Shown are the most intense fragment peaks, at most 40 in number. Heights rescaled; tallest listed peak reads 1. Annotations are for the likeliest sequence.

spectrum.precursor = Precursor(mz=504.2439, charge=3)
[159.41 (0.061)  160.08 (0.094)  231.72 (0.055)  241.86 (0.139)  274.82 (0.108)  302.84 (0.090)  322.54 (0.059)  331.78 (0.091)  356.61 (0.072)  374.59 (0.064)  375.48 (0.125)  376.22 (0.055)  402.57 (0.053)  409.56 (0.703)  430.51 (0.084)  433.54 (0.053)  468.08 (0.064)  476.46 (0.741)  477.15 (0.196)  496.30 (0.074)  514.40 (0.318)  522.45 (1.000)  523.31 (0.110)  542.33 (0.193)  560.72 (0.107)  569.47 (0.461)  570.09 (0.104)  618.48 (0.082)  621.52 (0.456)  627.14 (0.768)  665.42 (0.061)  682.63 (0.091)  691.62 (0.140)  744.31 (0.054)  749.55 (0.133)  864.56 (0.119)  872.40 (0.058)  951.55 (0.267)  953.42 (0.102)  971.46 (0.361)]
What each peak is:
mz,ion
409.56,y3
522.45,y4
621.52,y5
749.55,y6
375.48,y6(2+)
864.56,y7
951.55,y8
476.46,y8(2+)
569.47,y9(2+)
627.14,y10(2+)
691.62,y11(2+)
682.63,y11-H2O(2+)
542.33,b4-H2O
744.31,b6-H2O
872.40,b7-H2O
971.46,b8-H2O
159.41,Imm-W
523.31,y4 M+1
Sequences that fit:
* EEDWSDKVLSFR: confident, 99%
Modified residues: none | Formula: C67H99N17O23 | Theoretical neutral mass: 1509.7100 Da | Error: -0.1 ppm | Share of listed intensity explained: 73% | Measured neutral mass: 1509.710 Da | Residues the ladder does not order: S10-R12

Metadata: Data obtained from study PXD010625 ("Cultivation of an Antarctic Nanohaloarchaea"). The sample: run type: fraction series; organism: Candidatus Nanohaloarchaeum antarcticus with Halorubrum lacusprofundi (enrichment co-culture); material: cells (whole cell protein extract); extract: SDS-PAGE gel slice, in-gel trypsin digest; fraction: gel slice below 52 kDa. Proteins were cut into peptides with trypsin. Spectra were acquired on Orbitrap Fusion Lumos. Fragment masses are of low resolution, good to about 0.5 m/z.